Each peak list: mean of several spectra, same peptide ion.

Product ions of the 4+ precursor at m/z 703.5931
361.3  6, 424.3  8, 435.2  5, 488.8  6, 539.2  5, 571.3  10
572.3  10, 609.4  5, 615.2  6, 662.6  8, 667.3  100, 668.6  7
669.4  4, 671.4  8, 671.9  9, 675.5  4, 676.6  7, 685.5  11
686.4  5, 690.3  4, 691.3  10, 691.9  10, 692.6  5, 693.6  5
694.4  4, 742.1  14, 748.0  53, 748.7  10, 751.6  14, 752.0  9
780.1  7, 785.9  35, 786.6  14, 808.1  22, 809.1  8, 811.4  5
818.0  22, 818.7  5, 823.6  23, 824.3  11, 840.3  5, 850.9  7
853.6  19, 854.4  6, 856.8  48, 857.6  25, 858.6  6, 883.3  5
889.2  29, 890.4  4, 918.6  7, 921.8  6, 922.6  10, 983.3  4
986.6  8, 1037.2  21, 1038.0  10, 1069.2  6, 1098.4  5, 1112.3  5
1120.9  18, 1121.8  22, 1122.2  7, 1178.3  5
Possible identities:
* FPVLNPATEEVIC[Carbamidomethyl]HVEEGDKADVDK (moderate, 75%)
* FPVINPATEEVIC[Carbamidomethyl]HVEEGDKADVDK (very low, 25%)
Assignments, taking the likeliest candidate: [(361.3, "y3"), (424.3, "y8++"), (488.8, "y9++"), (571.3, "b5"), (671.4, "y12++"), (675.5, "y6"), (691.9, "y18+++"), (748.0, "y20+++"), (751.6, "y13++"), (785.9, "y21+++"), (808.1, "y14++"), (823.6, "y22+++ or b8-NH3"), (856.8, "y23+++"), (889.2, "b24+++ or y24+++"), (918.6, "b16++"), (986.6, "y17++"), (1037.2, "y18++"), (1069.2, "b19++"), (1098.4, "b10"), (1120.9, "y20++"), (1178.3, "y21++")]

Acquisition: Source organism: Rattus norvegicus. Fragmentation type: CID. Fragment m/z values are accurate only to about 0.5.